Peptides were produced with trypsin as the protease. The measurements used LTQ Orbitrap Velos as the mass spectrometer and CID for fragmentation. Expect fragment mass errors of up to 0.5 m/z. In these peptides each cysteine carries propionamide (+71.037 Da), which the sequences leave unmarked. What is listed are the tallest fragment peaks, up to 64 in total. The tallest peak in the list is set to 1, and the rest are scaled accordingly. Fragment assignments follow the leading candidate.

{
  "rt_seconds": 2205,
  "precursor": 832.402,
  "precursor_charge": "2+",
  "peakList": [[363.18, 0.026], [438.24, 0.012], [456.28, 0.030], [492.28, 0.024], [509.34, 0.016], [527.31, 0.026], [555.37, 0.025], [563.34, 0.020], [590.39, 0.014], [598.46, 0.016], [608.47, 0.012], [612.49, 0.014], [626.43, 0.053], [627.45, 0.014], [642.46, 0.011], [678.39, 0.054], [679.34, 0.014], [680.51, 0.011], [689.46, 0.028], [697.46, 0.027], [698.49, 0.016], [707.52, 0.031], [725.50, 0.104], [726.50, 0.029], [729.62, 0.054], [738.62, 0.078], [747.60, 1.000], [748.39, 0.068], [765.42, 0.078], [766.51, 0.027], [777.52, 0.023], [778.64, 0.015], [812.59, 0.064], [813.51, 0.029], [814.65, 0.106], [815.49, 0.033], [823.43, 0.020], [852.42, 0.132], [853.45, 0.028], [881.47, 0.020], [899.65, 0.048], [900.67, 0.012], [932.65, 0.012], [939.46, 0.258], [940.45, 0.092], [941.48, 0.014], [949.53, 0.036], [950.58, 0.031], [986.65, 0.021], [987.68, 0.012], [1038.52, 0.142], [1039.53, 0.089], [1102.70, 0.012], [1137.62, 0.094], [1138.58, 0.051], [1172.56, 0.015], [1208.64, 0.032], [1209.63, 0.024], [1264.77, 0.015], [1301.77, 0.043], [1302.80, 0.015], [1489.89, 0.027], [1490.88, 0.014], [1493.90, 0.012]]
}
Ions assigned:
363.18  y3
456.28  b5
492.28  y4
509.34  b6-H2O
527.31  b6
563.34  y5
608.47  b7-H2O
626.43  b7
627.45  b7 isotope
678.39  y6
679.34  y6 isotope
697.46  a8
707.52  b8-H2O
725.50  b8
726.50  b8 isotope
747.60  y15++
765.42  y7
766.51  y7 isotope
812.59  b9
813.51  b9 isotope
823.43  precursor-H2O++
852.42  y8
853.45  y8 isotope
899.65  b10
900.67  b10 isotope
939.46  y9
940.45  y9 isotope
986.65  b11
987.68  b11 isotope
1038.52  y10
1039.53  y10 isotope
1137.62  y11
1138.58  y11 isotope
1208.64  y12
1209.63  y12 isotope
1301.77  b14
1302.80  b14 isotope
1489.89  b16
1490.88  b16 isotope
Top hit: GIPSTAVVSSSDAEGMR (confident, 99%)
PTMs: none; Chemical formula: C67H114N20O27S; Calculated mass: 1662.7883 Da; Share of listed intensity explained: 80%; Bond coverage: 12 of 16; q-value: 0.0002; Neutral mass: 1662.789 Da; Residues whose order the peaks leave open: G1-I2, P3-T5, G15-M16